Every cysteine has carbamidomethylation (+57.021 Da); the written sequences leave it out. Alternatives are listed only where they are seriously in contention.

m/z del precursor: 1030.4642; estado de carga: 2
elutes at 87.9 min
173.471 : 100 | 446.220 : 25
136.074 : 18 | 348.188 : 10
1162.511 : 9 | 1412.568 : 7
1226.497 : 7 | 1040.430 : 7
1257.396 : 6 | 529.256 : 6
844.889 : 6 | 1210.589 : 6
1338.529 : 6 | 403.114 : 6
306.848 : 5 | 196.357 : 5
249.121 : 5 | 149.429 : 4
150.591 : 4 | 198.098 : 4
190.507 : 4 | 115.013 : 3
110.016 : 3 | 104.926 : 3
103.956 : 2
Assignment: LAYVSNWGEGWGFM[Oxidation]PSDK, 0.90
Elemental formula: C95H130N22O28S | Calculated monoisotopic mass: 2058.9146 Da | Mass error: -0.3 ppm | Explained intensity: 30% | Backbone bonds with an ion: 5 of 17 | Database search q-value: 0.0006 | Observed mass: 2058.914 Da | Order taken from the database: L1-Y3, V4-N6, G8-E9, G10-M14, P15-K18
What each peak is: 446.220 y4, 1040.430 y9, 1226.497 y11, 1412.568 y12, 348.188 b3, 529.256 y5-CH4SO, 136.074 imm. Y

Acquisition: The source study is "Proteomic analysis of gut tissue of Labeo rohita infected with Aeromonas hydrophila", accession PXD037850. Species sampled: Labeo rohita. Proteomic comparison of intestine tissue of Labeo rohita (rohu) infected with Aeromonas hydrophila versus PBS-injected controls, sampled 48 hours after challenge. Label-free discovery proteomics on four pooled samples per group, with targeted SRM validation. Conditions of this sample: material: intestine tissue; treatment: vehicle (PBS injection); time: 48 hours post infection. The proteins had been digested by trypsin. Recorded with HCD fragmentation (instrument: Orbitrap Fusion).